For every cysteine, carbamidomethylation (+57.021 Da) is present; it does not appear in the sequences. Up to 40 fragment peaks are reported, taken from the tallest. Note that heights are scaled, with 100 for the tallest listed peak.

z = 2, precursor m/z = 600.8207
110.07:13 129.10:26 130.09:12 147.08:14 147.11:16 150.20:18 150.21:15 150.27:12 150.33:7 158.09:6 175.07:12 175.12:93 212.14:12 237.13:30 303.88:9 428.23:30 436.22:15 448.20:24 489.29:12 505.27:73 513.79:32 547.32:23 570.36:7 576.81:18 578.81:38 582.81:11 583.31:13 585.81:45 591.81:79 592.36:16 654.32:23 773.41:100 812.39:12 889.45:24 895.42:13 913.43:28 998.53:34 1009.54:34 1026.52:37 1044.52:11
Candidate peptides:
1. SSPRPEGTTLR	almost certain, 99%
Monoisotopic mass: 1199.6258 Da | Precursor error: +0.8 ppm | Intensity explained: 61% | Bonds covered: 6 of 10 | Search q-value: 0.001 | Protein: Striated muscle preferentially expressed protein kinase (SPEG, Q15772) | Residues: 2948-2958 | Observed mass: 1199.627 Da
Fragment annotation: y_7 773.41, y_1 175.12, parent-H2O++ 591.81, y_9-NH3++ 505.27, b_10 1026.52, a_10 998.53, y_9-NH3 1009.54, y_9++ 513.79, b_4 428.23, b_9 913.43, b_6 654.32, y_5 547.32, a_2 147.08, b_9-H2O 895.42, b_8 812.39, b_2 175.07, y_1-NH3 158.09

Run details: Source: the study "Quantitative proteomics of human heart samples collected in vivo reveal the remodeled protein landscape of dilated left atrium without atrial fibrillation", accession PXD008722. Biological source: Homo sapiens. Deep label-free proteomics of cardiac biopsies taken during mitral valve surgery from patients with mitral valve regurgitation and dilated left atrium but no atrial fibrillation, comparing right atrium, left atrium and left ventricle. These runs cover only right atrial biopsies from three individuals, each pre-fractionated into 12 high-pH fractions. Experimental condition: material: right atrium biopsy; clinical group: mitral valve regurgitation; fraction: 4. The protease here was trypsin. Peptides were fragmented with HCD and the spectra were recorded on Q Exactive.